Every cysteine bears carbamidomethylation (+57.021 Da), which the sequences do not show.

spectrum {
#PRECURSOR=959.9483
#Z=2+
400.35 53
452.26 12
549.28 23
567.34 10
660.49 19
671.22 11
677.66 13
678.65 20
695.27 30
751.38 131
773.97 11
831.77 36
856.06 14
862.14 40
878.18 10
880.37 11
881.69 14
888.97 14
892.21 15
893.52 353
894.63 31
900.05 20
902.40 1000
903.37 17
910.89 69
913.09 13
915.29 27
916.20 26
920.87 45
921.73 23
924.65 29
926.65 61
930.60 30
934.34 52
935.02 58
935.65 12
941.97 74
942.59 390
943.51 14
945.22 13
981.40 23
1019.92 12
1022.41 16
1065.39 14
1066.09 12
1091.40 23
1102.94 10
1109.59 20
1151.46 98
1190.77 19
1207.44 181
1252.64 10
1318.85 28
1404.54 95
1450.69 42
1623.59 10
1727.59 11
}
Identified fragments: 400.35 is y3+ | 567.34 is y4+ | 751.38 is y6+ | 981.40 is y8+ | 1207.44 is y10+ | 1450.69 is y12+ | 549.28 is y4-H2O+ | 1109.59 is y10-H3PO4+ | 695.27 is b6-NH3+ | 1151.46 is b10-NH3+
Candidates:
  QKLVNEPETEPSS[Phospho]PQR - strong
Matched intensity: 18% | Bonds covered: 6 of 15 | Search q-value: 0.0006 | Measured neutral mass: 1917.882 Da | Order taken from the database: Q1-V4, N5-E6, P7-E8, T9-E10, P11-S12, P14-R16

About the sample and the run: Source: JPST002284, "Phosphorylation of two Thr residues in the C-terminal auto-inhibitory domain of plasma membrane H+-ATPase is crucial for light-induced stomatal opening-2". Sample source (organism): Arabidopsis thaliana. The sample: material: guard cell protoplasts; extract: phosphopeptide enrichment (HAMMOC titania). enzyme=trypsin. Analysis was carried out on LTQ Orbitrap. MS2 resolution: low (0.5 m/z tolerance).